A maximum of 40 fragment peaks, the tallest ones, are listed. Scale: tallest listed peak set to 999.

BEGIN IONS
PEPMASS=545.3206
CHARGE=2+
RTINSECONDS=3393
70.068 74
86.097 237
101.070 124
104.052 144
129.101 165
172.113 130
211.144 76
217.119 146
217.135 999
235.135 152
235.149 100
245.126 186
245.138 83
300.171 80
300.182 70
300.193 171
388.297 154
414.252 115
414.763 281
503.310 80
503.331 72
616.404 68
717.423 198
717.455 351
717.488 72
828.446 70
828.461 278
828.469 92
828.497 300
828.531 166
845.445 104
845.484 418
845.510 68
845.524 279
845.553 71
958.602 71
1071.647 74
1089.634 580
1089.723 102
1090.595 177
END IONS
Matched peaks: 86.097 is immonium L/I, 101.070 is immonium Q, 104.052 is immonium M, 129.101 is y1-18, 217.135 is a2, 245.126 is b2, 300.193 is y5-17(2+), 388.297 is y3, 414.252 is y7-18(2+), 503.310 is y4, 616.404 is y5, 717.455 is y6, 828.469 is y7-17, 845.510 is y7, 958.602 is y8, 1089.634 is prec
First choice: MIQTIDLKK
Certainty: 0.99
Modified residues: none
Mass error: +0.3 ppm
Protein: Elongation factor P (efp, A5VLU9)

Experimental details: Sample conditions: organism: Lactobacillus reuteri; strain: ATCC 23272; material: cell pellet; time: 60 h growth; medium: MRS broth, anaerobic. The peptides result from digestion with trypsin. Source instrument: TripleTOF 5600.